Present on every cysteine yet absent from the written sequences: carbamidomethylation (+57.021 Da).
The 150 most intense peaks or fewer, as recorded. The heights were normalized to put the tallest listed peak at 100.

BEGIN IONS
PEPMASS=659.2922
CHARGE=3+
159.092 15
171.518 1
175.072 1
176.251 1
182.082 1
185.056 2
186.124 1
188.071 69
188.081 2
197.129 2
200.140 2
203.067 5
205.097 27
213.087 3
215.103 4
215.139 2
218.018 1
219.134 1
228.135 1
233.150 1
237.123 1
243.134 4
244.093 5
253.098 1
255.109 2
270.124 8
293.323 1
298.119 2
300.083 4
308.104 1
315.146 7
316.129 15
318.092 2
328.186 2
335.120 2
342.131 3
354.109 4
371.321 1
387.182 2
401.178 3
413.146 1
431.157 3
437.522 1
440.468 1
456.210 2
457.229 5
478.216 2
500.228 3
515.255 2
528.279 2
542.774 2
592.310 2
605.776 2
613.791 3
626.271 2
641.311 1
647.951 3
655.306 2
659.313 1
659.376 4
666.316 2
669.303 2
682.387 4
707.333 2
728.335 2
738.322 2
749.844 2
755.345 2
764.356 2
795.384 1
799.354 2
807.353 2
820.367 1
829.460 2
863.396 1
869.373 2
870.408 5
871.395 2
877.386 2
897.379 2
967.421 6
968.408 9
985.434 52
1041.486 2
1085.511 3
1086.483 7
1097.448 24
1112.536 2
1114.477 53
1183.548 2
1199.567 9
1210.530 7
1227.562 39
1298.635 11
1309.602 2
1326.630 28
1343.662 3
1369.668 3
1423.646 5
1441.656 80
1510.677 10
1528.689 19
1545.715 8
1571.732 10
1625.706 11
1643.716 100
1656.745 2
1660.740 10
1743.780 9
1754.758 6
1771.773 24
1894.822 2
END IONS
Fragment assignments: 205.097 (y1+); 401.178 (b3+); 387.182 (b6++); 870.408 (b7+); 985.434 (b8+); 1114.477 (b9+); 1227.562 (b10+); 1326.630 (b11+); 1441.656 (b12+); 1528.689 (b13+); 1643.716 (b14+); 1771.773 (b15+); 315.146 (y2-H2O+); 316.129 (y2-NH3+); 431.157 (y3-NH3+); 255.109 (b2-NH3+); 755.345 (b6-H2O+); 967.421 (b8-H2O+); 968.408 (b8-NH3+); 1097.448 (b9-NH3+); 1210.530 (b10-NH3+); 605.776 (b10-NH3++); 1309.602 (b11-NH3+); 655.306 (b11-NH3++); 1423.646 (b12-H2O+); 1510.677 (b13-H2O+); 1625.706 (b14-H2O+); 1754.758 (b15-NH3+); 877.386 (b15-H2O++); 1086.483 (a9+); 1199.567 (a10+); 1298.635 (a11+); 1743.780 (a15+); 175.072 (int DS-CO); 185.056 (int DS-H2O); 203.067 (int DS); 213.087 (int PD); 215.103 (int VD); 215.139 (int EI-CO); 243.134 (int EI); 244.093 (int DQ); 300.083 (int DSD-H2O); 318.092 (int DSD); 328.186 (int IVD); 342.131 (int PDE); 457.229 (int DEIV); 159.092 (W immonium)
Proposed sequence: DRERESPDEIVDSDQW (99%)
Modified residues: none; Chemical formula: C81H122N24O34; Error: -0.4 ppm; Share of listed intensity explained: 75%; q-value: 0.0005; Protein: NADH dehydrogenase [ubiquinone] 1 beta subcomplex subunit 9 (C16A3.5, Q18036); Species: Caenorhabditis elegans; Measured neutral mass: 1974.855 Da

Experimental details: The sample under study is from Caenorhabditis elegans. Recorded for this sample: strain: syp-4::ha(ie29); gfp::cosa-1(meIs8); genotype: HA-tagged SYP-4, GFP-tagged COSA-1; material: meiotic nuclei from germline; time: young adult (48 hours after L1); medium: peptone-enriched nematode growth medium with E. coli OP50; treatment: bait: anti-HA antibody (SYP-4::HA); extract: anti-HA immunoprecipitation, in-gel digestion. For digestion, chymotrypsin was used.